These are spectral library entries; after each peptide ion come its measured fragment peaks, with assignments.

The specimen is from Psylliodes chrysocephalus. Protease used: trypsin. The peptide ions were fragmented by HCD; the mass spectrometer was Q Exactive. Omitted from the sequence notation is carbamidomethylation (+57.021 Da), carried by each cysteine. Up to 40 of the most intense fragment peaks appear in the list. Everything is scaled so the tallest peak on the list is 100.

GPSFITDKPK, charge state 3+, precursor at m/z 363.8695
- {84.045, 8}
- {84.081, 19} (immonium K-NH3)
- {86.097, 100} (immonium L/I)
- {87.056, 6}
- {110.072, 11}
- {120.081, 25} (immonium F)
- {127.087, 46} (a2)
- {129.102, 29} (y1-H2O)
- {130.087, 8} (y1-NH3)
- {136.076, 16}
- {147.113, 17} (y1)
- {155.081, 14} (b2)
- {159.076, 6}
- {175.119, 17}
- {185.164, 6}
- {187.144, 14}
- {199.180, 17}
- {200.139, 6}
- {207.113, 46} (internal-SF-CO)
- {226.154, 7} (y2-H2O)
- {233.165, 7}
- {235.107, 18} (internal-SF)
- {244.165, 25} (y2)
- {272.171, 12}
- {344.862, 26} (y9^3)
- {346.222, 6}
- {372.260, 7} (y3)
- {431.234, 15}
- {468.265, 8} (y8^2)
- {470.305, 6}
- {475.264, 11}
- {487.287, 9} (y4)
- {487.775, 5}
- {498.336, 5}
- {514.299, 8}
- {588.336, 32} (y5)
- {629.326, 12}
- {701.420, 17} (y6)
- {702.412, 8}
- {703.391, 6}
Certainty: firm, 99%

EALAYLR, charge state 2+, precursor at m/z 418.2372
- {70.066, 4}
- {72.081, 22}
- {86.097, 100} (immonium L/I)
- {102.055, 4} (a1)
- {120.081, 9}
- {129.103, 5}
- {130.086, 4}
- {136.075, 5} (immonium Y)
- {143.118, 6}
- {147.113, 7}
- {155.082, 6}
- {157.133, 26} (internal-AL-CO)
- {159.092, 3}
- {171.149, 18}
- {173.092, 11} (a2)
- {173.128, 15}
- {175.119, 14} (y1)
- {183.076, 8} (b2-H2O)
- {185.128, 17} (internal-AL)
- {187.144, 5}
- {199.144, 4}
- {199.180, 7}
- {201.087, 7} (b2)
- {204.134, 8}
- {260.196, 4}
- {288.203, 11} (y2)
- {296.161, 11} (b3-H2O)
- {353.200, 4}
- {388.218, 3}
- {409.740, 4}
- {451.266, 19} (y3)
- {520.289, 5}
- {521.292, 11}
- {522.303, 26} (y4)
- {551.314, 3}
- {608.337, 3}
- {635.391, 6} (y5)
- {636.315, 3}
- {652.368, 9}
- {723.401, 3}
Certainty: firm, 99%

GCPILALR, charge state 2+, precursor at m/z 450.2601
- {70.066, 32} (immonium P)
- {72.081, 32}
- {75.056, 47}
- {84.045, 9}
- {84.081, 11}
- {86.097, 100} (immonium L/I)
- {101.071, 22}
- {104.053, 19}
- {110.072, 12}
- {120.081, 14}
- {129.102, 54}
- {130.086, 11}
- {136.076, 25}
- {147.113, 22}
- {157.097, 12}
- {158.100, 13}
- {175.119, 20} (y1)
- {183.149, 37}
- {187.144, 12}
- {190.065, 20} (a2)
- {199.180, 9}
- {201.033, 28}
- {201.123, 9}
- {203.121, 50}
- {211.144, 19}
- {218.059, 34} (b2)
- {227.175, 7}
- {231.116, 14}
- {251.150, 8}
- {287.170, 7}
- {294.181, 15}
- {341.734, 51} (y6^2)
- {359.239, 11} (y3)
- {402.244, 7}
- {472.325, 32} (y4)
- {506.261, 12}
- {585.411, 8} (y5)
- {669.327, 8}
- {672.406, 10}
- {682.460, 58} (y6)
Certainty: firm, 99%